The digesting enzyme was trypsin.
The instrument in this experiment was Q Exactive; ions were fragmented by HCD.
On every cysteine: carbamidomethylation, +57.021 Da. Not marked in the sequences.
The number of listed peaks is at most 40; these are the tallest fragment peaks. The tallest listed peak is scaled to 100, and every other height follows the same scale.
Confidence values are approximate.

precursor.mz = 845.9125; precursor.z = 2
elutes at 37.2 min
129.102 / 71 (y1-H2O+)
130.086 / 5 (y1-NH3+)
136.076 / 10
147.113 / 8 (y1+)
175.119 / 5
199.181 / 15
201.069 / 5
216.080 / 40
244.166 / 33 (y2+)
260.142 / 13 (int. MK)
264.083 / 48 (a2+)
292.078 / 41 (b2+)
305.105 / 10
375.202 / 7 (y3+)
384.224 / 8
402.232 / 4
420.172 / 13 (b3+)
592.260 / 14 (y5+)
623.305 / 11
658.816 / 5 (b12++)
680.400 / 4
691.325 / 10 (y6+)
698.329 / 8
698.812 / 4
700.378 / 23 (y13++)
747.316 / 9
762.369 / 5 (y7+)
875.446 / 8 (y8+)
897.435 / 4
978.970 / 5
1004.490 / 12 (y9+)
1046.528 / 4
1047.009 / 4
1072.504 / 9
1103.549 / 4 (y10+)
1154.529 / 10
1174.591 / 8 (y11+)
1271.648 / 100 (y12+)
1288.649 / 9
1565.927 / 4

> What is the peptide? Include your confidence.
CMKPAVELAVGCMPK
Conf.: 99%
Alternative assignments: none found